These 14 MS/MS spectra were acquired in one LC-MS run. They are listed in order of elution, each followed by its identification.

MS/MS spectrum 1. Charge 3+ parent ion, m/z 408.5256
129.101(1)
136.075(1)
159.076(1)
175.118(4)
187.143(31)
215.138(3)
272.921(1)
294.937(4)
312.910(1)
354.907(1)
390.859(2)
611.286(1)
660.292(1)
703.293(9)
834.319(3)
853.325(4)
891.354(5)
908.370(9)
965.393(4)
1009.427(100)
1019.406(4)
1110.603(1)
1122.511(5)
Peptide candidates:
#1 TITGMC[+58.0055]NNRR: 90%
Assignments: y8+ at 1009.427, a2+ at 187.143, y5-NH3+ at 703.293, y7+ at 908.370, y7-NH3+ at 891.354, y9+ at 1122.511, y1+ at 175.118, b2+ at 215.138, y6-NH3+ at 834.319, internal-TG at 159.076

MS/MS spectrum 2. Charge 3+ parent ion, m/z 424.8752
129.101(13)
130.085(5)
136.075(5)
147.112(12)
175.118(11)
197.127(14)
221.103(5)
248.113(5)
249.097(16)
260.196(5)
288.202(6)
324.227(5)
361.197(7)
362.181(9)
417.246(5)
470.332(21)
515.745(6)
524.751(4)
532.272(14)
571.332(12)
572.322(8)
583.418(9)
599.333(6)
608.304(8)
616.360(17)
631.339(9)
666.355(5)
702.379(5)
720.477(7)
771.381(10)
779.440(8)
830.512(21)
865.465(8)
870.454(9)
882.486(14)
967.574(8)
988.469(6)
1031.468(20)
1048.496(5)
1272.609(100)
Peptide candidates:
#1 [-17.0265]-QIC[+58.0055]VGDRRER: 90%
Assignments: precursor+ at 1272.609, y8-NH3+ at 1031.468, y4+ at 616.360, a2+ at 197.127, y1+ at 175.118, y6-NH3+ at 771.381, y7-NH3+ at 870.454, y8-H2O++ at 515.745, y4-NH3+ at 599.333, y8+ at 1048.496, y8++ at 524.751

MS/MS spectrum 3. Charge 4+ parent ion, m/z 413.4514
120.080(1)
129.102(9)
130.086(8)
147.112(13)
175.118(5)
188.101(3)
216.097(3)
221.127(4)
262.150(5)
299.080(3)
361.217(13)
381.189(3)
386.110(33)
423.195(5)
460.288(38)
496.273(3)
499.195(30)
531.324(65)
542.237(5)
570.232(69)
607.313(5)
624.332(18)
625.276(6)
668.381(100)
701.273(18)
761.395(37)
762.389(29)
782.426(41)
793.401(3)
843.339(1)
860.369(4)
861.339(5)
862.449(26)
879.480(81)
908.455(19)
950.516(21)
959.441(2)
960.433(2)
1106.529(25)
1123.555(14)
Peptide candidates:
#1 SC[+58.0055]HLAMAPNHAVVSR: 90%
Assignments: y6+ at 668.381, y8+ at 879.480, b5+ at 570.232, y5+ at 531.324, y7+ at 782.426, y4+ at 460.288, b3+ at 386.110, b4+ at 499.195, y8-NH3+ at 862.449, y9+ at 950.516, b6+ at 701.273, y12-H2O++ at 624.332, y3+ at 361.217, y1+ at 175.118, a5+ at 542.237, y2+ at 262.150, internal-C[+58.0055]H at 299.080

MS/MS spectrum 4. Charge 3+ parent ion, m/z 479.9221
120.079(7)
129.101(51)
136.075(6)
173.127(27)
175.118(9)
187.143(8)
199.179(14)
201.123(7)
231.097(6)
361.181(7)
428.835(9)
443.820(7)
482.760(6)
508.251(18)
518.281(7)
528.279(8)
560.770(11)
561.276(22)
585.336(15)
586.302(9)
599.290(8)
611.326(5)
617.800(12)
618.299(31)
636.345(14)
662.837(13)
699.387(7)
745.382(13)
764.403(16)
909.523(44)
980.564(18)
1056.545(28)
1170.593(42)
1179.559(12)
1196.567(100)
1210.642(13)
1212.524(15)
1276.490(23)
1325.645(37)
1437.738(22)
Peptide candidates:
#1 LKC[+58.0055]ASLQKFGER: 90%
Assignments: y10+ at 1196.567, b5+ at 561.276, precursor+ at 1437.738, y4+ at 508.251, y6+ at 764.403, y5+ at 636.345, y11++ at 662.837, y10-NH3+ at 1179.559, y1+ at 175.118, y9++ at 518.281, imm F at 120.079, y3+ at 361.181, y8++ at 482.760

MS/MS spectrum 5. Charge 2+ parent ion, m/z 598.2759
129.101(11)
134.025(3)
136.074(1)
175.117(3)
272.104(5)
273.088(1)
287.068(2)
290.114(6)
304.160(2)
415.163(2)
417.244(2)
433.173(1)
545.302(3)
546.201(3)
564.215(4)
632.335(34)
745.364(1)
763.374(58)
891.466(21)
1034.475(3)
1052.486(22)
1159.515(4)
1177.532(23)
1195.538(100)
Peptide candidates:
#1 [+42.0106]-TC[+58.0055]KMSQLER: 90%
Assignments: precursor+ at 1195.538, y6+ at 763.374, y5+ at 632.335, y8+ at 1052.486, y7+ at 891.466, internal-C[+58.0055]K at 290.114, b4+ at 564.215, y1+ at 175.117, b4-H2O+ at 546.201, y4+ at 545.302, y8-H2O+ at 1034.475, b2-H2O+ at 287.068, y3+ at 417.244, y2+ at 304.160, b3-H2O+ at 415.163, y6-H2O+ at 745.364, b3+ at 433.173

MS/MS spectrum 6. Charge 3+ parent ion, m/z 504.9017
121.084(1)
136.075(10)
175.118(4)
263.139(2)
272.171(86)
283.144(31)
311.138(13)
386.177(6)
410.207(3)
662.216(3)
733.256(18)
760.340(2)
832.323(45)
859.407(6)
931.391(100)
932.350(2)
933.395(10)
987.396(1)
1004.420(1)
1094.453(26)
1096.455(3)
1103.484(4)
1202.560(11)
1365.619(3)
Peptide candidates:
#1 FYVVAC[+58.0055]DNRDPR: 90%
Assignments: y2+ at 272.171, a2+ at 283.144, b2+ at 311.138, y10+ at 1202.560, imm Y at 136.075, internal-DNR at 386.177, y9+ at 1103.484, y1+ at 175.118, y11+ at 1365.619, b3+ at 410.207, internal-YV at 263.139, y8-NH3+ at 987.396, y8+ at 1004.420

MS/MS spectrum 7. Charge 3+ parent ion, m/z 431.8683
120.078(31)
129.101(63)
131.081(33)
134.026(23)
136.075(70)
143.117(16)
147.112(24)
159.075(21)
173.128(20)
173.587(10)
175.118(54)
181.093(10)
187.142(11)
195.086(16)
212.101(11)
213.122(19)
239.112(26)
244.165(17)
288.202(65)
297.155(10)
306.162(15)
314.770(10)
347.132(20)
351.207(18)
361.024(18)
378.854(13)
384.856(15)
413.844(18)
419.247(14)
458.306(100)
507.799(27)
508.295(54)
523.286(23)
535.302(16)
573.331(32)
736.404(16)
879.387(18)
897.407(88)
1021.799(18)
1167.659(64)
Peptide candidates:
#1 GTTHC[+58.0055]YDGLLR: 90%
Assignments: y4+ at 458.306, y7+ at 897.407, imm Y at 136.075, y2+ at 288.202, y1+ at 175.118, a2+ at 131.081, y5+ at 573.331, internal-TH at 239.112, b2+ at 159.075

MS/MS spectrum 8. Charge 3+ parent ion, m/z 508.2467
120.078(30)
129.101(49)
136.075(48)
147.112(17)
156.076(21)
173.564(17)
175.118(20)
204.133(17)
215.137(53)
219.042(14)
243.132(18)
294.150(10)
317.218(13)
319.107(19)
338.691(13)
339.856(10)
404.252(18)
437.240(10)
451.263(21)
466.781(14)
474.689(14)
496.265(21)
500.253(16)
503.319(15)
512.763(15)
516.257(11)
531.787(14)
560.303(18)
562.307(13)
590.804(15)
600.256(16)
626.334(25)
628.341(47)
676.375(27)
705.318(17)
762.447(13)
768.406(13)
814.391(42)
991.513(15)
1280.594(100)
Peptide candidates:
#1 LEC[+58.0055]GANDMKVSLGK: 90%
Assignments: y12+ at 1280.594, a2+ at 215.137, y1-H2O+ at 129.101, y9++ at 496.265, y4+ at 404.252, b2+ at 243.132, y11++ at 560.303, y13++ at 705.318, y1+ at 147.112, y2+ at 204.133, y5+ at 503.319, y9+ at 991.513, y10++ at 531.787, y3+ at 317.218, y7+ at 762.447

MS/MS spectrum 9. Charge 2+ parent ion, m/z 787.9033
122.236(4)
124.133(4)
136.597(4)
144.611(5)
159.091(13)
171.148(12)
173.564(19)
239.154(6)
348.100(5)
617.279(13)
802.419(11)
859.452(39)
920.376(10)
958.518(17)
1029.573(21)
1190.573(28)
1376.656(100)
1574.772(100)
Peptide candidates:
#1 VVWC[+58.0055]AVGEQELRK: 90%
Assignments: y11+ at 1376.656, y7+ at 859.452, y10+ at 1190.573, y9+ at 1029.573, y8+ at 958.518, b5+ at 617.279, imm W at 159.091, a2+ at 171.148, internal-WC[+58.0055] at 348.100

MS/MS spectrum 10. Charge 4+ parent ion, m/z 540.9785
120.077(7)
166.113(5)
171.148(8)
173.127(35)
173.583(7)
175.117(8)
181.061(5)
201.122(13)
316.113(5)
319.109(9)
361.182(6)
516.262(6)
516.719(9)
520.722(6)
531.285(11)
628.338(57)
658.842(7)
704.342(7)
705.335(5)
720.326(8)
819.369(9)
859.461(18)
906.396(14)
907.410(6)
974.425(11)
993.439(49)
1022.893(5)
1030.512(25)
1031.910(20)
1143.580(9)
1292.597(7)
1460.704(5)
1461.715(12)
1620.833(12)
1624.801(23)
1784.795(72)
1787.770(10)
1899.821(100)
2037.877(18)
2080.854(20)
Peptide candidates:
#1 NM[+15.9949]DC[+58.0055]YC[+58.0055]RIPAC[+58.0055]IAGERR: 90%
Assignments: y15+ at 1899.821, y14+ at 1784.795, y9+ at 1030.512, y10+ at 1143.580, y1+ at 175.117, y12+ at 1460.704, y2++ at 166.113

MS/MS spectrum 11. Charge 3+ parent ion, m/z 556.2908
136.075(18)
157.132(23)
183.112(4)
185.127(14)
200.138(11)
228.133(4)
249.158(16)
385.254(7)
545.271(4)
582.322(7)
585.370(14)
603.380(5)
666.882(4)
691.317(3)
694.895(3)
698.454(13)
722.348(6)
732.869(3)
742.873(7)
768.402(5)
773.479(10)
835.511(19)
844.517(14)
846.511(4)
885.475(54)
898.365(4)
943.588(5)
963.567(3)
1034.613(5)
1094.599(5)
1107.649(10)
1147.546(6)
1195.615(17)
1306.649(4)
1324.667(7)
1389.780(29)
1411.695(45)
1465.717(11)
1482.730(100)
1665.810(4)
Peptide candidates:
#1 ALASEC[+58.0055]AQHLSLPLR: 90%
Assignments: y13+ at 1482.730, y12+ at 1411.695, a2+ at 157.132, y7+ at 835.511, y10+ at 1195.615, b2+ at 185.127, y5+ at 585.370, y6+ at 698.454, y13-NH3+ at 1465.717, y11+ at 1324.667, y3+ at 385.254, y9+ at 1034.613, y11-H2O+ at 1306.649, y8+ at 963.567, y13-H2O++ at 732.869

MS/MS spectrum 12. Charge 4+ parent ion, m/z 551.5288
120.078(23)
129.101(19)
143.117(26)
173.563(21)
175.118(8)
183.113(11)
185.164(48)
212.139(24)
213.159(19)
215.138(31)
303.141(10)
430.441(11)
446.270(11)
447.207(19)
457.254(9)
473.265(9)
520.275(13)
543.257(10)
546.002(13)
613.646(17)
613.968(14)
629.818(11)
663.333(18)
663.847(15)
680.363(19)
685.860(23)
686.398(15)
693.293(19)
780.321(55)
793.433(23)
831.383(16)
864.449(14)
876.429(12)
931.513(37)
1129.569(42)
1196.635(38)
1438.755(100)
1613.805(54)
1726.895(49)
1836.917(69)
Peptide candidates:
#1 GGSFQLNELQGLKSC[+58.0055]HTGLR: 90%
Assignments: y16-H2O+ at 1836.917, y14+ at 1613.805, y15+ at 1726.895, y10+ at 1129.569, imm F at 120.078, y12++ at 685.860, y7+ at 831.383, y4+ at 446.270, y1+ at 175.118

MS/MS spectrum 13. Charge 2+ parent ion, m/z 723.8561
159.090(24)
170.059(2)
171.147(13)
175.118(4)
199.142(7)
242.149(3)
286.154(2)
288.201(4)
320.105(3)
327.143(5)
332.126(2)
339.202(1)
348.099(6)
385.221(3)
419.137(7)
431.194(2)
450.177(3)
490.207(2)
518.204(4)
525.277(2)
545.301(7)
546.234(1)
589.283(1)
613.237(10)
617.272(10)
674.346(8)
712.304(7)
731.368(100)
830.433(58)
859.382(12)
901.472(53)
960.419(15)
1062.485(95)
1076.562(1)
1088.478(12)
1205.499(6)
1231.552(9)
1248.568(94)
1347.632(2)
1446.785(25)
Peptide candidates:
#1 VVWC[+58.0055]AVGEQELR: 90%
Assignments: y6+ at 731.368, y9+ at 1062.485, y10+ at 1248.568, y7+ at 830.433, y8+ at 901.472, imm W at 159.090, a2+ at 171.147, b5+ at 617.272, y10-NH3+ at 1231.552, y5+ at 674.346, y4+ at 545.301, internal-WC[+58.0055]A at 419.137, b2+ at 199.142, internal-WC[+58.0055] at 348.099, y1+ at 175.118, y2+ at 288.201, internal-VWC[+58.0055]A at 518.204, internal-WC[+58.0055]-CO at 320.105, b3+ at 385.221, y11+ at 1347.632, internal-C[+58.0055]AV at 332.126, internal-VW at 286.154, b4+ at 546.234

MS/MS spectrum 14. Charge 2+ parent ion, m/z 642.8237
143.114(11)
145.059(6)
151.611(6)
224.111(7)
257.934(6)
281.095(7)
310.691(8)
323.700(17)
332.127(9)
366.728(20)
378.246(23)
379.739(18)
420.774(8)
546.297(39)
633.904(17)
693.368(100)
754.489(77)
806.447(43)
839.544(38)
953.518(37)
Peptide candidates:
#1 GLC[+58.0055]FLFGSNLR: 90%
Assignments: y6+ at 693.368, y7+ at 806.447, y5+ at 546.297, y8+ at 953.518, b3+ at 332.127, internal-GS at 145.059

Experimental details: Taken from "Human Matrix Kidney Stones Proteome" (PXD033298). Organism of origin: Homo sapiens. The peptides result from digestion with trypsin. Mass spectrometer: Orbitrap Fusion.